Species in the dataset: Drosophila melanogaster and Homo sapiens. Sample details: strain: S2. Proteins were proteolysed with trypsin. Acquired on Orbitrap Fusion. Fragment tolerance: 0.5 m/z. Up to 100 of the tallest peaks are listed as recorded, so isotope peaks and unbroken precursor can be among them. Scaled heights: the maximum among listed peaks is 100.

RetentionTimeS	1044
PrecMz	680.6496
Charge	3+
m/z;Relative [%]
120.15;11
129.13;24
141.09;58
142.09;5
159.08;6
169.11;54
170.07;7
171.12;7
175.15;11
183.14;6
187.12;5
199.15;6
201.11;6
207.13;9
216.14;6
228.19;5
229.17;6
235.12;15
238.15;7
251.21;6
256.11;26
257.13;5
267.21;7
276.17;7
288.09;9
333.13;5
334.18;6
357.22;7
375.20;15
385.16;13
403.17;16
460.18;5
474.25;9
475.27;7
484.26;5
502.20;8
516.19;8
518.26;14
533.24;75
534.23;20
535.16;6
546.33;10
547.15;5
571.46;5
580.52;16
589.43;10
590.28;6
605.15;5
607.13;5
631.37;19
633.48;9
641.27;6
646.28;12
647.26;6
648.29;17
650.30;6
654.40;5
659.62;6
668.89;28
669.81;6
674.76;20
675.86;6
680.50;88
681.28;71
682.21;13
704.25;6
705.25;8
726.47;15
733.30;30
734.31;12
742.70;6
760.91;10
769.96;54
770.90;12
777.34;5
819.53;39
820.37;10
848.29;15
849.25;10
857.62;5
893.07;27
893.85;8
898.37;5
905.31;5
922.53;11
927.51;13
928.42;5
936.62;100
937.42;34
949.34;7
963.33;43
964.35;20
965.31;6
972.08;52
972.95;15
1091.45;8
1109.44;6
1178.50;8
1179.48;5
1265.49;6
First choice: PASFVSDASSKDDSLPC(cam)TR, 99%
Modified residues: carbamidomethylation on C17
Formula: C84H134N24O33S
Calculated monoisotopic mass: 2038.9266 Da
Share of listed intensity explained: 61%
From protein: Eukaryotic translation initiation factor 2 subunit 3 (eIF2gamma, Q24208)
Protein positions: 98-116
Precursor neutral mass: 2038.927 Da
Residues whose order the peaks leave open: P16-C17
Peak identities: F immonium 120.15; a2 141.09; b2 169.11; y1 175.15; a3 228.19; b3-H2O 238.15; b3 256.11; y4^2 267.21; y2 276.17; a4 375.20; b4-H2O 385.16; b4 403.17; a5 474.25; b5-H2O 484.26; b5 502.20; y4-NH3 516.19; y4 533.24; y4+i 534.23; y9^2 546.33; y11^2 633.48; y5 646.28; y5+i 647.26; y18^3 648.29; b13^2 654.40; y12^2 668.89; precursor-H2O^3 674.76; b7 704.25; y13^2 726.47; y6 733.30; y6+i 734.31; y14-H2O^2 760.91; y14^2 769.96; y15^2 819.53; y7 848.29; y7+i 849.25; y16^2 893.07; y17-H2O^2 927.51; y17^2 936.62; b10 949.34; y8 963.33; y8+i 964.35; y18^2 972.08; y9 1091.45; y10 1178.50; y10+i 1179.48; y11 1265.49